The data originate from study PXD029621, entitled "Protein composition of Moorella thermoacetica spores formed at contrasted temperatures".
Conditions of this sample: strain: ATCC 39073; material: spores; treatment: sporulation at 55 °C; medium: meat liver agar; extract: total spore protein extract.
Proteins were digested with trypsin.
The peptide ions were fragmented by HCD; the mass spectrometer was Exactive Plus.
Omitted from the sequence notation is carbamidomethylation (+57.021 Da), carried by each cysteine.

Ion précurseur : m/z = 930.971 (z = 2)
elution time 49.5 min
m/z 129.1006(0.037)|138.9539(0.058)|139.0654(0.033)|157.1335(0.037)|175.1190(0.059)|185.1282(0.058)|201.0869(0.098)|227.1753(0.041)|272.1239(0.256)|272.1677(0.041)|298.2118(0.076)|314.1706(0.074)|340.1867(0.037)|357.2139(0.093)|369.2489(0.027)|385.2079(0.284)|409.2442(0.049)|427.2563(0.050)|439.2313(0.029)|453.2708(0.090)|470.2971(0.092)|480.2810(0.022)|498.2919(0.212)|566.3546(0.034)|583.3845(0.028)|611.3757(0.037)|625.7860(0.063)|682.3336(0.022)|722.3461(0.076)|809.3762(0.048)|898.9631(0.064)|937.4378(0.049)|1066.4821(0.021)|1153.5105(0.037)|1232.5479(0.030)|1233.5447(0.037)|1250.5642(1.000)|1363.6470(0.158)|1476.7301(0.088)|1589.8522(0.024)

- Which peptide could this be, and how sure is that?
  {"AEAILLPSEQSPGETYR": "very strong"}

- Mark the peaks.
  internal AI-28 157.13, y1 175.12, internal AI 185.13, b2 201.09, internal IL 227.18, b3 272.12, internal AIL 298.21, internal EAI 314.17, a4 357.21, b4 385.21, internal EAIL 427.26, y3 439.23, a5 470.30, b5-18 480.28, b5 498.29, a6 583.38, b6 611.38, y11^2 625.79, y12^2 682.33, y6 722.35, y7 809.38, y8 937.44, y9 1066.48, y10 1153.51, y11-18 1232.55, y11-17 1233.54, y11 1250.56, y12 1363.65, y13 1476.73

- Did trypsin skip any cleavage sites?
  None were missed.